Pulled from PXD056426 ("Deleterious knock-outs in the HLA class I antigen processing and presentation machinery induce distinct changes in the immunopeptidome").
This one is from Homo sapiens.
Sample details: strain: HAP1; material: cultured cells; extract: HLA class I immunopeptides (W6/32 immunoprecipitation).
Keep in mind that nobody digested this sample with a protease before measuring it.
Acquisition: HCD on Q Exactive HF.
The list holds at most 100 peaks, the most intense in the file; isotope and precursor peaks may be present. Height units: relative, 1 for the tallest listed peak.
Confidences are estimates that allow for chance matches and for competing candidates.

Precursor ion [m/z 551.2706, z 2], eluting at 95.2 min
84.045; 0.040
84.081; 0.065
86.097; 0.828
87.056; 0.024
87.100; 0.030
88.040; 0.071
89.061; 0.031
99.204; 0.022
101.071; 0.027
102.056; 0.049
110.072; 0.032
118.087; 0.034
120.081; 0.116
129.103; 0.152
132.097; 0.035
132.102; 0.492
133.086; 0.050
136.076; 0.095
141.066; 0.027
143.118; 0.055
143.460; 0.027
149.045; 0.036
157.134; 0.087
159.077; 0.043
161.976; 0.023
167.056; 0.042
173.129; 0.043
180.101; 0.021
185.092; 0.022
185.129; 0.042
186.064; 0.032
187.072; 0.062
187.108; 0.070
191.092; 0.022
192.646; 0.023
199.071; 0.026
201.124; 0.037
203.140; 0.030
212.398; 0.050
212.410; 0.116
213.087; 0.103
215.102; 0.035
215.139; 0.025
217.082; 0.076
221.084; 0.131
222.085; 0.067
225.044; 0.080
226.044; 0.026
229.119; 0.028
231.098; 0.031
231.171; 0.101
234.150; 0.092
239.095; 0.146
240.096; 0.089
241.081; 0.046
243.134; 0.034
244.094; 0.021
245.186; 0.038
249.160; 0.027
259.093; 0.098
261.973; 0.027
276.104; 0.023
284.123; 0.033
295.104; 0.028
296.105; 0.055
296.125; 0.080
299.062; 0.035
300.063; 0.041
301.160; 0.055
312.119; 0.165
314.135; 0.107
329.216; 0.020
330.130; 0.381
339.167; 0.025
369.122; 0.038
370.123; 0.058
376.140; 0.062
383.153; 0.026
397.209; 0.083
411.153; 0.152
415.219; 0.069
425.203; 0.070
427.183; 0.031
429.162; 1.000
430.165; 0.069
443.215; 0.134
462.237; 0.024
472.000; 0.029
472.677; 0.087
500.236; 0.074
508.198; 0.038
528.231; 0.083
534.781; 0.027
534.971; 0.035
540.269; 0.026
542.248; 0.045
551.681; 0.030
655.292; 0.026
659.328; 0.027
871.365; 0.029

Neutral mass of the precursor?
It is 1100.527 Da, since (m/z − 1.00728) × 2 gives that value.

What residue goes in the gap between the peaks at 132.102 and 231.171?
The gap amounts to 99.069; the matching residue is valine (V) at residue mass 99.068.

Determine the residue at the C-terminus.
L/I (leucine or isoleucine).

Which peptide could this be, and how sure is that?
EEALPDTDVL
Confidence: very strong
Competing matches: none

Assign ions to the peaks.
429.162 is internal PDTD, 86.097 is imm(L/I), 132.102 is y1, 330.130 is b3, 312.119 is b3-H2O, 443.215 is b4, 314.135 is internal PDT, 231.171 is y2, 259.093 is b2, 528.231 is internal PDTDV, 397.209 is internal ALPD, 296.125 is internal PDT-H2O, 88.040 is imm(D), 425.203 is b4-H2O, 415.219 is a4, 430.165 is internal PDTD 13C, 102.056 is a1, 241.081 is b2-H2O, 84.045 is imm(E-H2O), 231.098 is a2, 87.100 is imm(L/I) 13C, 871.365 is b8, 659.328 is y6, 655.292 is b6, 540.269 is b5